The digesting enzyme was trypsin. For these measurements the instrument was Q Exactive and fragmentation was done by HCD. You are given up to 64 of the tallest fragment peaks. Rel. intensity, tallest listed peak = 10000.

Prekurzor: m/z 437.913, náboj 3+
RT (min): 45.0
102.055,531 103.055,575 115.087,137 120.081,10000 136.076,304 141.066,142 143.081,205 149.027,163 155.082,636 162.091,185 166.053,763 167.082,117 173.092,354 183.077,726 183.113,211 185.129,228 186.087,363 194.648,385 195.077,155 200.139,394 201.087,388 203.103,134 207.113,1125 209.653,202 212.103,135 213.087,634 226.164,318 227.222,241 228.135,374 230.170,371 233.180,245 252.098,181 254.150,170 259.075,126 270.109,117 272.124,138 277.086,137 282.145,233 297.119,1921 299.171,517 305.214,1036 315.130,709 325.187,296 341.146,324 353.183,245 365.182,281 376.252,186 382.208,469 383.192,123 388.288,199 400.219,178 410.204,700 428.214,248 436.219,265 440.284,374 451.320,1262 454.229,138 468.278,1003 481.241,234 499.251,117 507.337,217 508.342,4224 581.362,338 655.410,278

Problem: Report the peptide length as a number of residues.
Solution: It contains 10 residues.

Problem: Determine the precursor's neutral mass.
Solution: The calculation (m/z − 1.00728) × 3 returns 1310.717 Da.

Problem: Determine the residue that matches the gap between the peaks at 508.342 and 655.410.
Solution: Gap 147.068: phenylalanine (F), residue mass 147.068.

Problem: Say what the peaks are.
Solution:
- 451.320: y1
- 226.164: y1 2+
- 508.342: y2
- 655.410: y3
- 201.087: b2
- 315.130: b3
- 428.214: b4
- 499.251: b5
- 183.077: b2-H2O
- 297.119: b3-H2O
- 410.204: b4-H2O
- 481.241: b5-H2O
- 102.055: a1
- 173.092: a2
- 400.219: a4
- 115.087: internal-AA-CO
- 143.081: internal-AA
- 185.129: internal-LA
- 186.087: internal-AN
- 200.139: internal-NL-CO
- 228.135: internal-NL
- 299.171: internal-ANL
- 120.081: F immonium
- 305.214: whole tag

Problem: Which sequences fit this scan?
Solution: EANLAASFGK(+304.21)
Confidence in the match: high, 99%
Competing matches: none found

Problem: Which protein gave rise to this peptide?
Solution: Dihydrolipoyl dehydrogenase, mitochondrial (DLD, P09622), residues 496 to 505.

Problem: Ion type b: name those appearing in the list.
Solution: b2, b3, b4 and b5.